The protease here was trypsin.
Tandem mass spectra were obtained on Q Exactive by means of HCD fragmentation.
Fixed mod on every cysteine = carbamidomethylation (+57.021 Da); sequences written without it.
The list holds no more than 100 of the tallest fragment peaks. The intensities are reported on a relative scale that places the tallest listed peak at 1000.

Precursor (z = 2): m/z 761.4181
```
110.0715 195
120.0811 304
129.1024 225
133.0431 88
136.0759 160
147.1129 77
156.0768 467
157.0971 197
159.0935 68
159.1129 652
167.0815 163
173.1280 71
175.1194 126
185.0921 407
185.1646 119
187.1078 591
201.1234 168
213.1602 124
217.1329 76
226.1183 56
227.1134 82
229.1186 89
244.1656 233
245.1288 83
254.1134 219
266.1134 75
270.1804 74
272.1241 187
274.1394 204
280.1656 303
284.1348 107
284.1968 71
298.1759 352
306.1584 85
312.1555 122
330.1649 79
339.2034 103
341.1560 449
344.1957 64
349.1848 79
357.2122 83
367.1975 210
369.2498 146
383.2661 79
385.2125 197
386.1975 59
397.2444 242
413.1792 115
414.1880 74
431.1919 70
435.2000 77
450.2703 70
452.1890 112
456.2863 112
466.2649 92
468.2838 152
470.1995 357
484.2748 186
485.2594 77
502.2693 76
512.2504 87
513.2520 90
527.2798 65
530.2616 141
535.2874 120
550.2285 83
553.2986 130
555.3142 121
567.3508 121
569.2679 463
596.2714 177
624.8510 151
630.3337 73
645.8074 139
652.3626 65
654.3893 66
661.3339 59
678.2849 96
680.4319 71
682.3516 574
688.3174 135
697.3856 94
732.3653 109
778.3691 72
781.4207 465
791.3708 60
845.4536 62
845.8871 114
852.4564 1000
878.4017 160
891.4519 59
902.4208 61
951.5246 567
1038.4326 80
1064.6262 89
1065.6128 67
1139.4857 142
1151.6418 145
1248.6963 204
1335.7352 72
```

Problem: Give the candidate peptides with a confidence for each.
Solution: SVSPSLVAVLVEGGAH
Est. probability: 99%
Next best: nothing close

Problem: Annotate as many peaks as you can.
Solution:
110.0715 imm H
156.0768 y1
157.0971 int(SP-CO)
159.1129 a2
167.0815 int(SP-H2O)
173.1280 int(SL-CO)
185.0921 int(SP)
185.1646 int(LV-CO)
187.1078 b2
201.1234 int(SL)
213.1602 int(LV)
227.1134 y2
229.1186 int(VE)
254.1134 int(SPS-H2O)
270.1804 int(VAV)
272.1241 int(SPS)
274.1394 b3
280.1656 int(PSL-H2O)
284.1348 y3
284.1968 int(LVA)
298.1759 int(PSL)
341.1560 y4
383.2661 int(LVAV)
397.2444 int(PSLV)
452.1890 y5-H2O
468.2838 int(PSLVA)
470.1995 y5
553.2986 b6-H2O
567.3508 int(PSLVAV)
569.2679 y6
624.8510 y13^2
652.3626 b7-H2O
682.3516 y7
781.4207 y8
852.4564 y9
951.5246 y10
1151.6418 y12
1248.6963 y13
1335.7352 y14

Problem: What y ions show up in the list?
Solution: y1, y2, y3, y4, y5, y6, y7, y8, y9, y10, y12, y13 and y14.

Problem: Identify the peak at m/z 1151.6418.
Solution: m/z 1151.6418 corresponds to y12, i.e. the last 12 residues (SLVAVLVEGGAH), charge 1+.

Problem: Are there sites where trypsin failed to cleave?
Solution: No missed cleavages.